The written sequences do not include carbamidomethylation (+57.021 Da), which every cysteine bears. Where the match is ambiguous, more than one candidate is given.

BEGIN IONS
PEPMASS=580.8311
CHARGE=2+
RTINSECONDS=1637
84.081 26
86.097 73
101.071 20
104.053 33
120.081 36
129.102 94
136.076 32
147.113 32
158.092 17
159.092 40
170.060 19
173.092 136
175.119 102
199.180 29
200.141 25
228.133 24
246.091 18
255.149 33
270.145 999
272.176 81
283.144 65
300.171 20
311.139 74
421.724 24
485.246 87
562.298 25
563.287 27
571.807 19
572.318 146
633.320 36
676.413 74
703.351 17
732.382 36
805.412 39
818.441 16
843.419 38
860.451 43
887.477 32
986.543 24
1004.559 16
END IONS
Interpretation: RVNDFALAVR (confidence 0.99)
Chemical formula: C51H85N17O14 | Calculated mass: 1159.6462 Da | Precursor mass error: +1.3 ppm | Explained intensity: 23% | Backbone bonds with an ion: 5 of 9 | Protein match: Cytochrome c oxidase subunit 5A, mitochondrial (PSYICH_LOCUS12015, A0A9P0GJI6) | Protein's organism: Psylliodes chrysocephalus | Neutral mass: 1159.648 Da | Order taken from the database: V2-D4, F5-A6, L7-A8
Fragment assignments:
- 572.318: prec-NH3++
- 175.119: y1
- 485.246: b4
- 676.413: y6
- 86.097: imm L/I
- 120.081: imm F
- 887.477: b8
- 986.543: b9
- 158.092: y1-NH3
- 703.351: b6
- 1004.559: y9

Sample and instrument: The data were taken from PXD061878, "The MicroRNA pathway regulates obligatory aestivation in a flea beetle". Origin (species): Psylliodes chrysocephalus. Conditions of this sample: material: whole body, adult females (pool of 4). The digestion used trypsin. The instrument in this experiment was Q Exactive; ions were fragmented by HCD.